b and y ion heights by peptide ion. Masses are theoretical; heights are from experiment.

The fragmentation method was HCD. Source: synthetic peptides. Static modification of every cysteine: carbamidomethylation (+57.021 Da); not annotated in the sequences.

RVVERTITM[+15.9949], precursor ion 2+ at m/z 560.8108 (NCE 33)
(166.053;50) y1
(267.101;75) y2
(320.698;50) b5++
(355.245;12) b3
(371.222;38) b6++
(427.764;38) b7++
(478.288;100) b8++
(484.288;50) b4
(865.445;25) y7
(964.513;38) y8

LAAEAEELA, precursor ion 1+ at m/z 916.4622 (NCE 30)
(185.128;57) b2
(203.139;25) y2
(256.166;58) b3
(385.208;100) b4
(456.245;62) b5
(585.288;75) b6
(714.330;85) b7
(827.415;20) b8

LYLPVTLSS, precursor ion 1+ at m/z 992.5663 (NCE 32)
(193.082;13) y2
(277.155;73) b2
(390.239;29) b3
(407.214;19) y4
(487.292;13) b4
(586.360;12) b5
(603.335;100) y6
(687.408;27) b6
(716.419;10) y7

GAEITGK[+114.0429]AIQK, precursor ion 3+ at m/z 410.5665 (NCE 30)
(129.066;100) b2
(147.113;49) y1
(258.108;41) b3
(275.171;37) y2
(351.219;22) y5++
(371.193;13) b4
(379.730;21) y6++
(388.255;30) y3
(430.253;50) y7++
(459.293;78) y4
(472.240;22) b5
(486.795;10) y8++
(551.317;2) y9++
(701.430;27) y5
(758.452;65) y6
(859.500;83) y7
(972.584;1) y8

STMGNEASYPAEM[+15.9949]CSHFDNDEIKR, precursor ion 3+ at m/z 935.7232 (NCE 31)
(175.119;64) y1
(189.087;27) b2
(303.214;10) y2
(377.149;8) b4
(416.298;20) y3
(491.192;7) b5
(545.341;41) y4
(620.234;10) b6
(660.367;12) y5
(710.817;7) y11++
(774.410;46) y6
(784.335;10) y12++
(848.856;12) y13++
(884.375;14) y14++
(889.437;31) y7
(932.901;100) y15++
(1014.433;14) y16++
(1036.506;39) y8
(1057.949;20) y17++
(1093.468;15) y18++
(1173.565;22) y9
(1260.597;12) y10
(1420.627;15) y11

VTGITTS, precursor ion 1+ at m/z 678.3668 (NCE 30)
(201.123;26) b2
(207.098;7) y2
(258.145;49) b3
(308.145;53) y3
(371.229;100) b4
(472.277;69) b5
(478.251;19) y5
(573.324;31) b6
(579.298;16) y6

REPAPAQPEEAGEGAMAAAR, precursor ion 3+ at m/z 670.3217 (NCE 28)
(175.119;4) y1
(246.156;4) y2
(260.139;1) y5++
(276.150;11) b5++
(286.151;1) b2
(311.669;7) b6++
(317.193;6) y3
(375.698;6) b7++
(388.230;8) y4
(424.225;1) b8++
(454.241;31) b4
(488.746;5) b9++
(519.271;11) y5
(553.267;9) b10++
(588.786;7) b11++
(590.308;8) y6
(617.297;2) b12++
(622.331;23) b6
(630.288;45) y13++
(647.329;34) y7
(681.818;4) b13++
(710.329;2) b14++
(745.847;1) b15++
(750.389;100) b7
(776.372;11) y8
(778.362;1) y16++
(833.393;39) y9
(904.431;21) y10
(976.485;7) b9
(1033.473;15) y11
(1105.527;5) b10
(1162.516;3) y12
(1176.564;2) b11
(1259.568;22) y13

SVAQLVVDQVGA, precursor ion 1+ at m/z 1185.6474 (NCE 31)
(187.108;21) b2
(258.145;13) b3
(386.203;55) b4
(499.287;100) b5
(598.356;76) b6
(697.424;26) b7
(812.451;10) b8
(940.510;18) b9

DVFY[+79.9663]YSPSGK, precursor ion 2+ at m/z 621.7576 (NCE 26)
(147.113;1) y1
(204.134;2) y2
(215.103;17) b2
(291.166;1) y3
(362.171;6) b3
(388.219;15) y4
(475.251;10) y5
(514.710;100) y8++
(564.244;3) y9++
(605.201;6) b4
(638.314;23) y6
(768.264;1) b5
(855.296;1) b6
(881.344;27) y7
(1028.412;41) y8

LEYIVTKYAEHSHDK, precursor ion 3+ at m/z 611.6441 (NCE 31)
(147.113;37) y1
(243.134;66) b2
(262.140;4) y2
(312.148;4) y5++
(399.199;11) y3
(406.197;25) b3
(486.231;10) y4
(557.767;21) y9++
(608.291;33) y10++
(623.290;14) y5
(657.826;59) y11++
(714.367;33) y12++
(752.332;6) y6
(795.899;100) y13++
(823.369;16) y7
(843.910;6) b14++
(860.420;31) y14++
(986.433;30) y8
(1114.528;9) y9
(1215.575;10) y10
(1314.644;7) y11

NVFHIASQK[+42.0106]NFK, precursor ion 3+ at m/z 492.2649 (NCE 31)
(147.113;24) y1
(214.119;20) b2
(289.668;3) y4++
(294.181;26) y2
(361.187;2) b3
(397.214;4) y6++
(408.224;39) y3
(498.246;15) b4
(557.804;47) y9++
(578.330;86) y4
(611.330;3) b5
(631.338;57) y10++
(680.872;9) y11++
(682.367;3) b6
(706.388;21) y5
(793.420;55) y6
(864.457;100) y7
(977.541;86) y8
(1114.600;3) y9